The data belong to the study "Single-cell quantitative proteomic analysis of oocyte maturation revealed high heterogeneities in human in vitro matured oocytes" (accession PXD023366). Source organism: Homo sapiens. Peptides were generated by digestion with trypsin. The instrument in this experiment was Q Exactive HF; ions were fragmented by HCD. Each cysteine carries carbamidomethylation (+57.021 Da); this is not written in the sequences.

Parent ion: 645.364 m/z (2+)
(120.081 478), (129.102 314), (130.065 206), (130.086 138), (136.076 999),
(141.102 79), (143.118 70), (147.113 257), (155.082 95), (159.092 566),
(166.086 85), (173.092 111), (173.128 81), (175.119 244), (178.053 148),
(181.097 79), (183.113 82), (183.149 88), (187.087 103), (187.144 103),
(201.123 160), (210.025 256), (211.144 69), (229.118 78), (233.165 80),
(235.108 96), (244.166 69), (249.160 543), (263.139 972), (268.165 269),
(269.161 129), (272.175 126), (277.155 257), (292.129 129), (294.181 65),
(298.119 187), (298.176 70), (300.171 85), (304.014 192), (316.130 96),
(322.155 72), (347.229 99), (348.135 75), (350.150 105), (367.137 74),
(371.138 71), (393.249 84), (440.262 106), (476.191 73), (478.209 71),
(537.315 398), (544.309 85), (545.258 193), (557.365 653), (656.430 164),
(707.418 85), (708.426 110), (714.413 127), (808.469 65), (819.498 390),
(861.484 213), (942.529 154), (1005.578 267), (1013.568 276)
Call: LYASFLTTVFK
Confidence in the match: 0.90
Modifications: none
Elemental formula: C64H96N12O16
Calculated mass: 1288.7067 Da
Matched intensity: 31%
Cleavages seen: 7 of 10
Organism: Homo sapiens
Peptide ends: one end was not made by the enzyme
Order not shown by the fragments: L1-Y2, S4-F5
Ions assigned: y1 (147.113) | y2 (294.181) | y3 (393.249) | y5++ (298.176) | y6 (708.426) | y8 (942.529) | y9 (1013.568) | b2 (277.155) | y1-H2O (129.102) | y1-NH3 (130.086) | a2 (249.160) | imm. F (120.081) | imm. Y (136.076)